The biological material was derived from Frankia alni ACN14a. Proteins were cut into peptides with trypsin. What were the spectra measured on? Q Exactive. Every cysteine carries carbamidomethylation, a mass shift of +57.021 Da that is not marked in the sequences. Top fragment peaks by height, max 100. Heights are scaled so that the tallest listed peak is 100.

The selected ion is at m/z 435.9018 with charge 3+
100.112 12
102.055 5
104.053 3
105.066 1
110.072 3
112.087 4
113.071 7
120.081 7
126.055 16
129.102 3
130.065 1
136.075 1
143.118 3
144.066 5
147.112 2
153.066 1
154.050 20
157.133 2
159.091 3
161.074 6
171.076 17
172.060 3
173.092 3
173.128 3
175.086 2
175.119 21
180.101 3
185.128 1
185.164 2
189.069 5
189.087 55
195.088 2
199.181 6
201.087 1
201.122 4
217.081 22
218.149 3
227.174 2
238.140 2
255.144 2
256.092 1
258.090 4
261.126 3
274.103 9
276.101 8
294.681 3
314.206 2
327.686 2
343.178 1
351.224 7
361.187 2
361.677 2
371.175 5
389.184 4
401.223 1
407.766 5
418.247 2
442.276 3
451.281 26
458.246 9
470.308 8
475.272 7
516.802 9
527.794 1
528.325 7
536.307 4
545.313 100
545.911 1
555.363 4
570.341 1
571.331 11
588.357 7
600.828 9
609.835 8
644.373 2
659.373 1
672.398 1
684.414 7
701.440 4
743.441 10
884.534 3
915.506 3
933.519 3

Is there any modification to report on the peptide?
No, nothing to report.

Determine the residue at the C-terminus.
It is arginine (R).

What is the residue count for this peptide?
Its length is 12 residues.

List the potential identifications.
1. SEGMSLILGSRR, 99%

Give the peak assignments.
immonium E	102.055
immonium M	104.053
immonium R-NH3	112.087
int GM-CO	161.074
int SL-CO	173.128
y1+	175.119
int GM	189.069
a2+	189.087
int LI-CO	199.181
int SL	201.122
b2+	217.081
int LI	227.174
y4++	238.140
b3-H2O+	256.092
int GMS-H2O	258.090
b3+	274.103
int GMS	276.101
y5++	294.681
int SLI	314.206
y6++	351.224
int GMSL	389.184
y3-NH3+	401.223
y7++	407.766
y3+	418.247
y8-H2O++	442.276
y8++	451.281
y4-NH3+	458.246
y4+	475.272
y9++	516.802
y10-H2O++	536.307
y10++	545.313
y5-H2O+	570.341
y5-NH3+	571.331
y5+	588.357
y11-H2O++	600.828
y11++	609.835
y6-NH3+	684.414
y6+	701.440
y8-NH3+	884.534

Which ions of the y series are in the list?
y1, y3, y4, y5, y6, y7, y8, y9, y10 and y11.